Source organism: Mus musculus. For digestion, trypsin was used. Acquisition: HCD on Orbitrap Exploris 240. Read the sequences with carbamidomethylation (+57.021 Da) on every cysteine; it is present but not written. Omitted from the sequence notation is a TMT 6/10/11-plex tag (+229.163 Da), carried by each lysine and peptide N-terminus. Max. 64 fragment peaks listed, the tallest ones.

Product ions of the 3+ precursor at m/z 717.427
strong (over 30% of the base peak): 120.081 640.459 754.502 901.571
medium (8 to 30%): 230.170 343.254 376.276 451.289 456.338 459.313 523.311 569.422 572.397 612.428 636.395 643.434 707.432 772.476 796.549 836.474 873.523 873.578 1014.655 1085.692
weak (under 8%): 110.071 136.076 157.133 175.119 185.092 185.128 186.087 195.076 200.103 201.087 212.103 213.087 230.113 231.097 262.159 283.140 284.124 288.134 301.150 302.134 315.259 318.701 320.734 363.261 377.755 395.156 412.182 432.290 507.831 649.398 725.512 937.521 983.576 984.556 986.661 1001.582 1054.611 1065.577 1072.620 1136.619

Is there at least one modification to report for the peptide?
Yes: oxidation on M14.

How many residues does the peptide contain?
Number of residues: 15.

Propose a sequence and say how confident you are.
{"ILLANFLAQTEALM[+15.9949]K": "99%"}

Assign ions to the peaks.
754.502,b5
120.081,imm(F)
901.571,b6
640.459,b4
459.313,y2-CH4SO
569.422,b3
376.276,y1
643.434,y4-CH4SO
523.311,y2
1014.655,b7
572.397,y3-CH4SO
772.476,y5-CH4SO
230.170,whole tag
707.432,y4
1085.692,b8
456.338,b2
636.395,y3
873.523,y6-CH4SO
873.578,a6
343.254,b1
836.474,y5
937.521,y6
1072.620,y8-CH4SO
212.103,int. QT-H2O
1001.582,y7-CH4SO
231.097,int. TE
200.103,int. AQ
213.087,int. TE-H2O
283.140,int. AQT-H2O
302.134,int. TEA
185.128,int. LA
186.087,int. AN
157.133,int. LA-CO
318.701,y3 2+
230.113,int. QT
986.661,a7
315.259,a1
1136.619,y8
1065.577,y7
284.124,int. TEA-H2O
201.087,int. EA
262.159,y2 2+
301.150,int. AQT

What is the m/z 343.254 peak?
The peak at m/z 343.254 belongs to b1, i.e. the first residue (I), charge 1+.

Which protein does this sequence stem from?
Glucose-6-phosphate isomerase (Gpi, P06745), residues 424 to 438 (shared; other genes: 1).